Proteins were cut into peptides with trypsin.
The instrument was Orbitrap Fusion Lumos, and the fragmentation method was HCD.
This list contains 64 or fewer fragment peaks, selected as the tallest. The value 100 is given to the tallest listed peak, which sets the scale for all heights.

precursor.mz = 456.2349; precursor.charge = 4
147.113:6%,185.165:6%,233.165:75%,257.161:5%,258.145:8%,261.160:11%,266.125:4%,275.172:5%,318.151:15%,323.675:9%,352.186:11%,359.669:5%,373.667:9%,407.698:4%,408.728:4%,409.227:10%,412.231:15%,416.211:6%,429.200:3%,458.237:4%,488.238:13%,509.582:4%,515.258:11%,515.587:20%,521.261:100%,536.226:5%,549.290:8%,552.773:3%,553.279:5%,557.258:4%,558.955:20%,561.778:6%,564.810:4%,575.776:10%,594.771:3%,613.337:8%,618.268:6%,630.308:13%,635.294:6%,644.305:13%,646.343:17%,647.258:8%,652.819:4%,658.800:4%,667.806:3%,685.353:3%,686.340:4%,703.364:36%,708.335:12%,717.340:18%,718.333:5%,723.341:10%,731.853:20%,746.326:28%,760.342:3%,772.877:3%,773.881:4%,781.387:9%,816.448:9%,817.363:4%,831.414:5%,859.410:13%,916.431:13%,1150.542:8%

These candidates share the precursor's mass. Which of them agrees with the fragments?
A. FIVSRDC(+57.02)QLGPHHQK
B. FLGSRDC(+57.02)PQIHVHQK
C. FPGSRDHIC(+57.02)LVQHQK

A
The matched b and y ions number 17 for A, 7 for B and 4 for C.

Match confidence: confident, 99%
Interpreted peaks: 147.113 (y1), 275.172 (y2), 412.231 (y3), 549.290 (y4), 646.343 (y5), 323.675 (y5^2+), 703.364 (y6), 352.186 (y6^2+), 816.448 (y7), 408.728 (y7^2+), 552.773 (y9^2+), 731.853 (y12^2+), 488.238 (y12^3+), 781.387 (y13^2+), 521.261 (y13^3+), 558.955 (y14^3+), 261.160 (b2), 257.161 (y2-H2O), 258.145 (y2-NH3), 686.340 (y6-NH3), 723.341 (y12-NH3^2+), 772.877 (y13-NH3^2+), 233.165 (a2), 266.125 (internal-HQ), 429.200 (internal-GPHH), 458.237 (internal-VSRD)